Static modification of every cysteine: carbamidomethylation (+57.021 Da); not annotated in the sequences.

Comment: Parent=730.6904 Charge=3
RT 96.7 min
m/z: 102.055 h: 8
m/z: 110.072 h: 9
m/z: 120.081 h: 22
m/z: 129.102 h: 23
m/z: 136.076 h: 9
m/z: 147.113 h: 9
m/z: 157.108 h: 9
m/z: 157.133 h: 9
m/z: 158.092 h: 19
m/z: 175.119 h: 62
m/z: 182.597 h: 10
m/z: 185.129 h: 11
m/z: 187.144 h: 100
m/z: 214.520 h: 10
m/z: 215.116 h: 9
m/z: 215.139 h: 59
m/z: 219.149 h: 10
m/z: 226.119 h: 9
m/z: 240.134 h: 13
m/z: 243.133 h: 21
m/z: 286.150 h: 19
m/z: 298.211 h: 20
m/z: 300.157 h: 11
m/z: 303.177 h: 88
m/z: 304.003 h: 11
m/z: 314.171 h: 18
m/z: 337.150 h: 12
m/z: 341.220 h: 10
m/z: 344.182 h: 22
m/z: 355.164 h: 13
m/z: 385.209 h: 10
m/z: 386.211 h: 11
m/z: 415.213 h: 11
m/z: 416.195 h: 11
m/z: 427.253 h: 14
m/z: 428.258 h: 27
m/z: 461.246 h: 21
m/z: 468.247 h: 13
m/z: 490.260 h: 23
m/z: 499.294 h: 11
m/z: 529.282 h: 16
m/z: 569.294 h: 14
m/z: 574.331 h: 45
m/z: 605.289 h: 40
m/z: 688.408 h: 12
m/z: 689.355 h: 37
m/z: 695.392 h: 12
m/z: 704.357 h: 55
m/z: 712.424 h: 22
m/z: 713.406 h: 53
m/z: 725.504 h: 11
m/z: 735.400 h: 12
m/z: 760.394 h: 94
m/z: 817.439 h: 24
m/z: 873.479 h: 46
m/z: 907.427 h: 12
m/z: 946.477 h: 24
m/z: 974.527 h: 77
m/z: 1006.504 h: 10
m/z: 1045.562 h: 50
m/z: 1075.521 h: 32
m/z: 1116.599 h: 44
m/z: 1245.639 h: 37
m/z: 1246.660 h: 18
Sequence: EKSLDNNQSVEEIVDEVSR (confidence 90%)
Calculated mass: 2189.0448 Da
Precursor mass error: +2.1 ppm
Cleavages seen: 7 of 18
Organism: Helicobacter cinaedi
Order not fixed by the main ion series: E1-V10, E16-S18
Identified fragments: a1 = 102.055; y1-H2O = 157.108; y1-NH3 = 158.092; y1 = 175.119; b2-H2O = 240.134; y4 = 490.260; y5 = 605.289; y6 = 704.357; y7 = 817.439; y8 = 946.477; y9 = 1075.521
Probably mixed in: TLEAATIADLGSAAR [z=2] - b2 = 215.139; b3 = 344.182; y5 = 461.246; y6 = 574.331; y7 = 689.355; y8 = 760.394; y9 = 873.479; y10 = 974.527; y11 = 1045.562; y12 = 1116.599; y13 = 1245.639

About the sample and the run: The sample was taken from Helicobacter cinaedi CCUG 18818 = ATCC BAA-847. Experimental condition: strain: ATCC BAA-847. Proteins were proteolysed with trypsin. For these measurements the instrument was Q Exactive HF.